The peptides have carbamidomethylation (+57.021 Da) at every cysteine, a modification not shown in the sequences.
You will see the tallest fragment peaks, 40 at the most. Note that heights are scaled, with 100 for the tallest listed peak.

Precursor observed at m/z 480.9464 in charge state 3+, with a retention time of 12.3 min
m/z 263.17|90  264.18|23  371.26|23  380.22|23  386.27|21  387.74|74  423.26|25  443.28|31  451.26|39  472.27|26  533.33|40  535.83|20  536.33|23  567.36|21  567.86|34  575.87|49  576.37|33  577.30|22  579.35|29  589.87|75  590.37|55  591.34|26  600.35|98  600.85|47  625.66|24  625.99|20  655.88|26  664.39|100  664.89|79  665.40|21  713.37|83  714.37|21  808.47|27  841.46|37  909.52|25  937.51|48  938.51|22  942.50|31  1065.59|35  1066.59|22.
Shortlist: {"LKEKTKAEIHPF": "98%"}
Mass error: +2.6 ppm | Matched intensity: 39% | Bond coverage: 6 of 11 | From protein: Protein MGARP (MGARP, Q8TDB4) | Protein positions: 81-92 | Species: Homo sapiens | Precursor neutral mass: 1439.817 Da | Peptide ends: one end was not made by the enzyme
Fragment ions: 263.17 = y2 | 713.37 = y6 | 841.46 = y7 | 942.50 = y8 | 535.83 = y9^2 | 664.39 = y11^2 | 443.28 = y11^3 | 371.26 = b3 | 589.87 = b10^2 | 600.35 = b5 or y10^2 | 714.37 = y6 M+1

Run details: The sample derives from Homo sapiens. Sample details: material: neural retina; clinical group: healthy (no visual impairment). For digestion, chymotrypsin was used. Mass spectrometer: timsTOF Pro 2. Fragment tolerance: 0.5 m/z.